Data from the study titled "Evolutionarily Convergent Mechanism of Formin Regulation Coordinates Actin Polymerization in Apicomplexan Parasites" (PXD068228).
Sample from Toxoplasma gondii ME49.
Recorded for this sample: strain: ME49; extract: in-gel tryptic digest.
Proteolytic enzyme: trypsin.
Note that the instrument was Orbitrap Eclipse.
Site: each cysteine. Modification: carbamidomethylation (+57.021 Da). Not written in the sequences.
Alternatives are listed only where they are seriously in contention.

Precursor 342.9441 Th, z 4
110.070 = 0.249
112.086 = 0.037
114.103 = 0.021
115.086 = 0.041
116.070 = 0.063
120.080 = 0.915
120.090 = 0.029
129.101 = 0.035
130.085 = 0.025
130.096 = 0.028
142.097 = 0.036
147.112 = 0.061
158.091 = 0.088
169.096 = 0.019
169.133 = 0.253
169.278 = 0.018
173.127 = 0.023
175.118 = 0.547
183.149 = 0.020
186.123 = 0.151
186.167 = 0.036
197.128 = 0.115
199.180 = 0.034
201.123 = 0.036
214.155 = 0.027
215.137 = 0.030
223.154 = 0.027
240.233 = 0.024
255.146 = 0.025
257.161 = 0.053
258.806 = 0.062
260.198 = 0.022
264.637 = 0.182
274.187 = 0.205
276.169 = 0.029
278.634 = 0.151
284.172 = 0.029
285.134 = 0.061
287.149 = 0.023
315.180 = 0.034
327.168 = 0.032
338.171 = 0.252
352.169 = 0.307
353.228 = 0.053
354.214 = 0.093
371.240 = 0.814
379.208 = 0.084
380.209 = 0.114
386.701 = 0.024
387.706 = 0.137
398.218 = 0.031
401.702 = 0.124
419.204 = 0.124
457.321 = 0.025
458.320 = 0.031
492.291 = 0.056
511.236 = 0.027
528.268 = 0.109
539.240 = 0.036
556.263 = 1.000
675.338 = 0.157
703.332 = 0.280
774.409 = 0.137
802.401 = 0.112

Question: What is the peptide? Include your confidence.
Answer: FRDHFVPVPVR, 99%

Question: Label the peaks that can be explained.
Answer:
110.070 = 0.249 Imm-H
112.086 = 0.037 Imm-R-NH3
114.103 = 0.021 ?
115.086 = 0.041 ?
116.070 = 0.063 ?
120.080 = 0.915 Imm-F
120.090 = 0.029 ?
129.101 = 0.035 ?
130.085 = 0.025 ?
130.096 = 0.028 ?
142.097 = 0.036 ?
147.112 = 0.061 ?
158.091 = 0.088 y1-NH3
169.096 = 0.019 ?
169.133 = 0.253 internal VP-CO
169.278 = 0.018 ?
173.127 = 0.023 ?
175.118 = 0.547 y1
183.149 = 0.020 ?
186.123 = 0.151 y3^2
186.167 = 0.036 ?
197.128 = 0.115 internal VP
199.180 = 0.034 ?
201.123 = 0.036 ?
214.155 = 0.027 ?
215.137 = 0.030 ?
223.154 = 0.027 ?
240.233 = 0.024 ?
255.146 = 0.025 ?
257.161 = 0.053 y2-NH3
258.806 = 0.062 ?
260.198 = 0.022 ?
264.637 = 0.182 ?
274.187 = 0.205 y2
276.169 = 0.029 ?
278.634 = 0.151 b4^2
284.172 = 0.029 ?
285.134 = 0.061 internal HF
287.149 = 0.023 b2-NH3
315.180 = 0.034 ?
327.168 = 0.032 ?
338.171 = 0.252 ?
352.169 = 0.307 b5^2
353.228 = 0.053 y3-H2O
354.214 = 0.093 y3-NH3
371.240 = 0.814 y3
379.208 = 0.084 ?
380.209 = 0.114 ?
386.701 = 0.024 ?
387.706 = 0.137 ?
398.218 = 0.031 ?
401.702 = 0.124 b6^2
419.204 = 0.124 b3
457.321 = 0.025 ?
458.320 = 0.031 ?
492.291 = 0.056 ?
511.236 = 0.027 ?
528.268 = 0.109 a4
539.240 = 0.036 b4-NH3
556.263 = 1.000 b4
675.338 = 0.157 a5
703.332 = 0.280 b5
774.409 = 0.137 a6
802.401 = 0.112 b6